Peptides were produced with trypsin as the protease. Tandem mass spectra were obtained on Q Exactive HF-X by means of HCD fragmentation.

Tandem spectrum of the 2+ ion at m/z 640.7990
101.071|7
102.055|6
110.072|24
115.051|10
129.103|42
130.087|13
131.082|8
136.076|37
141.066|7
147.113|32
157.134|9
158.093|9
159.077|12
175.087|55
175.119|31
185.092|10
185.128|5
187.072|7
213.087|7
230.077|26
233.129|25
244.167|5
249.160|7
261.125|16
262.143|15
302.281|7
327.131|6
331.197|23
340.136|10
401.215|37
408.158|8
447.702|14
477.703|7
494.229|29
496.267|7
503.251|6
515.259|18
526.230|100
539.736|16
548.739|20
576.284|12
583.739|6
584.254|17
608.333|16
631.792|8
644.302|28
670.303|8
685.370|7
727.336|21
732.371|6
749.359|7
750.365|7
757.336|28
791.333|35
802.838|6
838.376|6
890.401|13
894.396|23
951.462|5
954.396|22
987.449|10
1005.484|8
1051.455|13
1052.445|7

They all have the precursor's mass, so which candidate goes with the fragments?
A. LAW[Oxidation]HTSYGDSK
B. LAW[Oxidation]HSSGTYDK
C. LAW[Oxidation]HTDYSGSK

Option B: LAW[Oxidation]HSSGTYDK. Matched b and y ions by option: 7 for A, 9 for B and 7 for C.

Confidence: 0.90
Peaks accounted for:
m/z 147.113: y1
m/z 262.143: y2
m/z 670.303: y6
m/z 757.336: y7
m/z 894.396: y8
m/z 447.702: y8^2
m/z 548.739: y9^2
m/z 584.254: y10^2
m/z 185.128: b2
m/z 129.103: y1-18
m/z 130.087: y1-17
m/z 539.736: y9-18^2
m/z 157.134: a2
m/z 631.792: p-18^2
m/z 110.072: imm H
m/z 136.076: imm Y